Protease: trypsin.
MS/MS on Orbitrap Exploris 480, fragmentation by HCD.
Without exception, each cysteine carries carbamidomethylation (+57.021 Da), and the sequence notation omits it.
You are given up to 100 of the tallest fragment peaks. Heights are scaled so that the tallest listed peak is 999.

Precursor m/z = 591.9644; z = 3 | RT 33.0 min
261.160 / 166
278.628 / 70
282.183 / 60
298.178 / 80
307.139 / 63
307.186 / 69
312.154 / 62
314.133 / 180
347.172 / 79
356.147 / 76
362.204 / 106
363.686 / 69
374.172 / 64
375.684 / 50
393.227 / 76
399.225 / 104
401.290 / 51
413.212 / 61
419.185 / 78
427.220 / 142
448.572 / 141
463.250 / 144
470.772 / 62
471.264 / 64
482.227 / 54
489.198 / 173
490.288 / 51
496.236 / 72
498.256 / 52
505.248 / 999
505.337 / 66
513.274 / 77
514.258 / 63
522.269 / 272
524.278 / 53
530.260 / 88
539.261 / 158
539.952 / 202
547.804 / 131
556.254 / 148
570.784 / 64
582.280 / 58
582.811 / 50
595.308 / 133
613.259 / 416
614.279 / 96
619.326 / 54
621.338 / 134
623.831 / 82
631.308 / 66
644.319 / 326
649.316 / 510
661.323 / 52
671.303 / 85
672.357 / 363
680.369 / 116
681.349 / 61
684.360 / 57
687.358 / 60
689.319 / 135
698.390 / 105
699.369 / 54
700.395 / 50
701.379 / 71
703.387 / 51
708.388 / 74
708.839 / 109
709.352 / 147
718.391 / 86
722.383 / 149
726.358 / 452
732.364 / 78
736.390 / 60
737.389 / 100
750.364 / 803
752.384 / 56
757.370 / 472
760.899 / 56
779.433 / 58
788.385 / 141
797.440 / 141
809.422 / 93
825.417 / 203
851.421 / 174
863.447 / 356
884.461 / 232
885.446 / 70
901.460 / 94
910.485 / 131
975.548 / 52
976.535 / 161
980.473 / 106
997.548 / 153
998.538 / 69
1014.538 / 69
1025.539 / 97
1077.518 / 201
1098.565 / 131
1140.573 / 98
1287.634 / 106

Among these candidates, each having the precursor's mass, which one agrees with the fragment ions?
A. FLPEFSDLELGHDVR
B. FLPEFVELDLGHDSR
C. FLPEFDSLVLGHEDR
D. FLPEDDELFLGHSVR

Final answer: C, FLPEFDSLVLGHEDR.

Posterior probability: 99%
Peak assignments: y3 = 419.185, y4 = 556.254, y4(2+) = 278.628, y5 = 613.259, y5(2+) = 307.139, y6 = 726.358, y6(2+) = 363.686, y7 = 825.417, y7(2+) = 413.212, y9 = 1025.539, y9(2+) = 513.274, y10 = 1140.573, y10(2+) = 570.784, y11 = 1287.634, y11(2+) = 644.319, y12(2+) = 708.839, y13(2+) = 757.370, y13(3+) = 505.248, b2 = 261.160, int PEF = 374.172, int PEFD = 489.198, int PEFDSL = 689.319
Looks chimeric with: AVNNWLPEETVEAFR (3+), giving y3 = 393.227, y4 = 522.269, y5 = 621.338, y6 = 722.383, y7 = 851.421, y8 = 980.473, y9 = 1077.518